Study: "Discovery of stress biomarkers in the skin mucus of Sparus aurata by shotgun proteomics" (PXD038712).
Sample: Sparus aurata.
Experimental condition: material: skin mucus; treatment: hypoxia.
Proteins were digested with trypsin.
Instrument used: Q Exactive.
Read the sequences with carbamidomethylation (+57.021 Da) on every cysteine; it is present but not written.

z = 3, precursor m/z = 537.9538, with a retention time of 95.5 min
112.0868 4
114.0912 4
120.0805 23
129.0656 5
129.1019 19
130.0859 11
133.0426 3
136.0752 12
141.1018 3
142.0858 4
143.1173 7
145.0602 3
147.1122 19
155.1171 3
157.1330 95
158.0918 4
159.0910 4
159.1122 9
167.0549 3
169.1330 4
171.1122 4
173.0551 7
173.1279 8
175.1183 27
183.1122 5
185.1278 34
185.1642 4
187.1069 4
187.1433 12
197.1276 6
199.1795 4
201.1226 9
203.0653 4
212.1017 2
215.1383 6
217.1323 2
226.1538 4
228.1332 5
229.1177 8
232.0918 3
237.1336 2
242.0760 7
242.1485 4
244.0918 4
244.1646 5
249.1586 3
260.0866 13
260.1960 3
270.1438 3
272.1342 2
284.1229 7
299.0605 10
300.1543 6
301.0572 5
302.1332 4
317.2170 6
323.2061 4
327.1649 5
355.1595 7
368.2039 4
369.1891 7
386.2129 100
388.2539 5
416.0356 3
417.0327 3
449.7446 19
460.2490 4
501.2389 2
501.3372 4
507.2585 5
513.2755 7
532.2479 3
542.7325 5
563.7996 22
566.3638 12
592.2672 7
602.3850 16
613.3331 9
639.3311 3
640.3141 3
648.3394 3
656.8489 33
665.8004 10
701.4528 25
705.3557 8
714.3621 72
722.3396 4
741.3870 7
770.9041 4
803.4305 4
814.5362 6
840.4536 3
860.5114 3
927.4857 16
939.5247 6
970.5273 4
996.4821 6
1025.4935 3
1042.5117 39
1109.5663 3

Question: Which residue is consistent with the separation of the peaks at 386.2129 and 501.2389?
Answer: The two peaks differ by 115.0260; this matches aspartate (D), residue mass 115.0269.

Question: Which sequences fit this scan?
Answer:
1. ALDSVLDQLRDPNR	near certain

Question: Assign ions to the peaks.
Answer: 175.1183 y1; 386.2129 y3; 501.2389 y4; 449.7446 y7++; 507.2585 y8++; 563.7996 y9++; 613.3331 y10++; 656.8489 y11++; 770.9041 y13++; 185.1278 b2; 300.1543 b3; 714.3621 b7; 158.0918 y1-NH3; 272.1342 y2-NH3; 368.2039 y3-H2O; 369.1891 y3-NH3; 639.3311 y5-H2O; 640.3141 y5-NH3; 996.4821 y8-NH3; 1109.5663 y9-NH3; 648.3394 y11-NH3++; 705.3557 y12-H2O++; 157.1330 a2; 159.1122 internal SV-CO; 187.1069 internal SV; 201.1226 internal LD-CO; 203.0653 internal DS; 212.1017 internal PN; 229.1177 internal LD; 242.1485 internal QL; 244.0918 internal DQ; 284.1229 internal DSV-H2O; 302.1332 internal DSV; 513.2755 internal DQLR; 112.0868 imm(R-NH3)

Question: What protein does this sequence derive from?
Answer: Selenoprotein J (selenoj, A0A671Y2R8), residues 212 to 225.